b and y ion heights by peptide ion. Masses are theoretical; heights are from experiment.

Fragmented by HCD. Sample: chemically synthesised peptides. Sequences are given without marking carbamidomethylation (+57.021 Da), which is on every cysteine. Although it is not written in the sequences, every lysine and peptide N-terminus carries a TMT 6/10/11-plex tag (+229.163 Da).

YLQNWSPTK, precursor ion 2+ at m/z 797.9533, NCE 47
376.276 38 y1
393.234 100 b1
477.323 11 y2
506.318 32 b2
574.376 28 y3
634.376 22 b3
661.408 10 y4
748.419 14 b4
847.488 2 y5
934.498 1 b5

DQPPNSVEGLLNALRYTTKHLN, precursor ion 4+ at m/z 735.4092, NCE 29
345.197 11 b1
383.204 5 y3
473.256 100 b2
570.308 11 b3
631.364 5 y8^2
687.906 5 y9^2
723.425 11 y10^2
780.446 42 y11^2
781.404 21 b5
836.988 32 y12^2
852.811 5 b19^3
868.436 21 b6
893.530 11 y13^2
922.041 53 y14^2
967.505 5 b7
986.562 63 y15^2
1036.097 11 y16^2
1079.613 5 y17^2
1153.569 11 b9

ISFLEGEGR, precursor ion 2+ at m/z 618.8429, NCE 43
175.119 60 y1
232.140 100 y2
343.254 49 b1
361.183 5 y3
418.204 58 y4
430.286 77 b2
547.247 9 y5
577.355 75 b3
660.331 10 y6
690.439 31 b4
807.400 7 y7
819.481 14 b5
876.503 10 b6
894.432 24 y8
1005.545 2 b7